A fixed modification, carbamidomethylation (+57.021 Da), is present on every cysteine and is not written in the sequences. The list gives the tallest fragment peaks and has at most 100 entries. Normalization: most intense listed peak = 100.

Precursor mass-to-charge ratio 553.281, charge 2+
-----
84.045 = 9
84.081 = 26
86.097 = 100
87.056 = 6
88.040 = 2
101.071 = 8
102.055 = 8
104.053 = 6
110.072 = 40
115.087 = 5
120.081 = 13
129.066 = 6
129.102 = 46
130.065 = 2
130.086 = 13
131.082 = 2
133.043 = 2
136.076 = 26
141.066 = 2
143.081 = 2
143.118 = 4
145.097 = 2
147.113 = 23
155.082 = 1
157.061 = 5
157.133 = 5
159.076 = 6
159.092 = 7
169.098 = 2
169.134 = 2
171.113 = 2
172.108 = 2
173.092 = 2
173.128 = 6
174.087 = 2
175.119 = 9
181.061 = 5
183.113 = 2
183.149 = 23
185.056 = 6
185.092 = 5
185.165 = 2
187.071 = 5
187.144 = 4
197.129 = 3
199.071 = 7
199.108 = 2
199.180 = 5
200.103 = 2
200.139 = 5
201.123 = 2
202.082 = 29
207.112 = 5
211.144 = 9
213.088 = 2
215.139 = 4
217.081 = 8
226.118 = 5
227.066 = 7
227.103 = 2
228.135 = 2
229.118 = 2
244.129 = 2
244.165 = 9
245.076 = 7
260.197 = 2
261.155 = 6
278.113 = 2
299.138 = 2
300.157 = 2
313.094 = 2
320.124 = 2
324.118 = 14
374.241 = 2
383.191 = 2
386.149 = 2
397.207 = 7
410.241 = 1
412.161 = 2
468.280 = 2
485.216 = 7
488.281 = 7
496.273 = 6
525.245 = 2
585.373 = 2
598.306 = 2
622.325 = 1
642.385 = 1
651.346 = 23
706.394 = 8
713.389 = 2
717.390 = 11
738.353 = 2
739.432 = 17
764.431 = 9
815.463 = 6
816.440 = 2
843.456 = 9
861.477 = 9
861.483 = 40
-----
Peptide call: EDPLYNLNK
Confidence: secure, 99%
Formula: C49H76N12O17; Monoisotopic mass: 1104.5451 Da; Bonds covered: 7 of 8; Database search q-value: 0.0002; Taxon: Nematostella vectensis; Order taken from the database: E1-D2
Fragment matches: y_1 147.113 | y_2 261.155 | y_3 374.241 | y_4 488.281 | y_5 651.346 | y_6 764.431 | y_7 861.483 | b_2 245.076 | y_1-18 129.102 | y_1-17 130.086 | y_2-17 244.129 | b_2-18 227.066 | b_3-18 324.118 | a_1 102.055 | a_2 217.081 | imm. E-18 84.045 | imm. K-17 84.081 | imm. L/I 86.097 | imm. N 87.056 | imm. D 88.040 | imm. Y 136.076

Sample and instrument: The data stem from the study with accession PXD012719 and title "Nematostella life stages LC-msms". In terms of species, the sample is from Nematostella vectensis. Proteins were digested with trypsin. Spectrometer: Q Exactive. These are deconvoluted peaks, so an ion of higher charge, the precursor included, can appear at its 1+ m/z.